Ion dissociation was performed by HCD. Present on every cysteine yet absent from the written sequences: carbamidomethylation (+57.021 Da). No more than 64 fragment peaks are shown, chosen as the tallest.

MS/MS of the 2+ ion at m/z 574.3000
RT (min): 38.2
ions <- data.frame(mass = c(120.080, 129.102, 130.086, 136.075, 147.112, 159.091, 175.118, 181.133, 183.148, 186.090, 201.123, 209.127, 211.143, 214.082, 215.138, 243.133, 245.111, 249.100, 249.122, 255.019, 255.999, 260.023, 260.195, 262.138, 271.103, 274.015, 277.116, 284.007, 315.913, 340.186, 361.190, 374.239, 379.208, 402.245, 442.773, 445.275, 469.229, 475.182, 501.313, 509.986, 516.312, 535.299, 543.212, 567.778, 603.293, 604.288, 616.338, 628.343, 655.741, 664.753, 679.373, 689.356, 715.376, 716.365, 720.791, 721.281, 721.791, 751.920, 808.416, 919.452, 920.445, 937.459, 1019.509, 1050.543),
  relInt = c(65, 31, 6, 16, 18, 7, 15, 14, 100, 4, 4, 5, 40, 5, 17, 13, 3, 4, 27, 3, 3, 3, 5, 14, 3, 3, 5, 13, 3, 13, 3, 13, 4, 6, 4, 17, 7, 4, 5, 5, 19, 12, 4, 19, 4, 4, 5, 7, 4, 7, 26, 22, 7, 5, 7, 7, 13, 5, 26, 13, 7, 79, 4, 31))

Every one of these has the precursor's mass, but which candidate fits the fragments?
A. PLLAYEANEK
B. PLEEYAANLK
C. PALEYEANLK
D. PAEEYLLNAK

B
Matched b and y ions by option: 5 for A, 12 for B, 5 for C and 3 for D.

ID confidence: 99%
Assigned peaks: 183.148 a2, 937.459 y8, 211.143 b2, 129.102 y1-18, 1050.543 y9, 679.373 y6, 808.416 y7, 516.312 y5, 147.112 y1, 445.275 y4, 215.138 LE-28 internal, 136.075 imm. Y, 243.133 LE internal, 919.452 y8-18, 374.239 y3, 340.186 b3, 469.229 b4, 130.086 y1-17, 260.195 y2